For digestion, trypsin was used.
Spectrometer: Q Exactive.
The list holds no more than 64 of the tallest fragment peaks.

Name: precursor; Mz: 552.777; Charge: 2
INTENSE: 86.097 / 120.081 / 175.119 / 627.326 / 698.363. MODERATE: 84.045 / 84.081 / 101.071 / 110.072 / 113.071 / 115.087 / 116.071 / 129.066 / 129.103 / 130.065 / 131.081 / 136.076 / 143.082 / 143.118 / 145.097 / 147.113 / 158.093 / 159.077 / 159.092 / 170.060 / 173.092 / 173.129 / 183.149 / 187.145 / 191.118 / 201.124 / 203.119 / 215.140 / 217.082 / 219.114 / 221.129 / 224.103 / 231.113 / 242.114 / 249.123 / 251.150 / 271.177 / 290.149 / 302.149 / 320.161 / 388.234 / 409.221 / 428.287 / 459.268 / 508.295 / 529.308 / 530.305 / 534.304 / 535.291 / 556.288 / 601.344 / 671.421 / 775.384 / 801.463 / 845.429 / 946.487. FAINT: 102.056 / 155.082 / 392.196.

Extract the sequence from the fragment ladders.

At charge 2+, a precursor m/z of 552.777 gives a neutral mass of 1103.539 Da.

The y series goes from the C-terminus, and its starting value is water plus a proton (19.018):
y1 175.119: +156.101 = R
y3 409.221: +234.102 = a gap that could be A + Y, or F + S, or H + P
y4 556.288: +147.067 = F
y5 627.326: +71.038 = A
y6 698.363: +71.037 = A
y7 845.429: +147.066 = F
y8 946.487: +101.058 = T
Mass difference, last y ion to MH+: 158.06 = a gap that could be A + S, or G + T

Putting the steps together: [158.06]TFAAF[234.102]R. This is not a full sequence.

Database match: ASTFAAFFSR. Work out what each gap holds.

158.06: AS, 158.069 by calculation
234.102: FS, 234.100 by calculation
Its calculated mass is 1103.540 Da, and the precursor gives 1103.539.

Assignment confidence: very strong
Peak assignments: imm(F) at 120.081, a2 at 131.081, y1-17 at 158.093, b2 at 159.077, y1 at 175.119, b3-18 at 242.114, FAA internal at 290.149, TFA-18 internal at 302.149, TFA internal at 320.161, y3-17 at 392.196, y3 at 409.221, y4 at 556.288, y5 at 627.326, y6 at 698.363, y7 at 845.429, y8 at 946.487